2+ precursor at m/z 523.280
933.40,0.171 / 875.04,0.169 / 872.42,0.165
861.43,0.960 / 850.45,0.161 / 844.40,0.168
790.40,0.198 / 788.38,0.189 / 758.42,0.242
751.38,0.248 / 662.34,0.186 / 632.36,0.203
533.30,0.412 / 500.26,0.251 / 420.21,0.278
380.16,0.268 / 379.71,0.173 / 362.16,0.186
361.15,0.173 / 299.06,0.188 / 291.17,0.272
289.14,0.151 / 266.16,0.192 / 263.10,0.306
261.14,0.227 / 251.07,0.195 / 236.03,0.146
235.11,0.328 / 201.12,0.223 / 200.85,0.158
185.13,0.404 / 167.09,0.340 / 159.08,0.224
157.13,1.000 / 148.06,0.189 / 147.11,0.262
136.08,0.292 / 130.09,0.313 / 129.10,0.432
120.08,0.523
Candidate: ALNDVIESGK
Probability: 99%
Modified residues: none
Share of listed intensity explained: 42%
Cleavages seen: 6 of 9
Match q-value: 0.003
Stretches of unproven order: A1-L2, N3-D4, S8-G9
Peak identities: [(129.10, "y1-H2O"), (130.09, "y1-NH3"), (147.11, "y1"), (157.13, "a2"), (185.13, "b2"), (291.17, "y3"), (420.21, "y4"), (533.30, "y5"), (632.36, "y6"), (844.40, "y8-NH3"), (861.43, "y8")]

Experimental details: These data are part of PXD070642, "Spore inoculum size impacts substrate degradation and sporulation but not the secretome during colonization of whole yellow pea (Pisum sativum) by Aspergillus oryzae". The study's record names Lathyrus oleraceus and Aspergillus oryzae RIB40. Sample details: material: aqueous extract of colonized pea; time: 7 days; medium: whole yellow pea (solid-state fermentation). enzyme=trypsin. Instrument for these spectra: Orbitrap Exploris 480.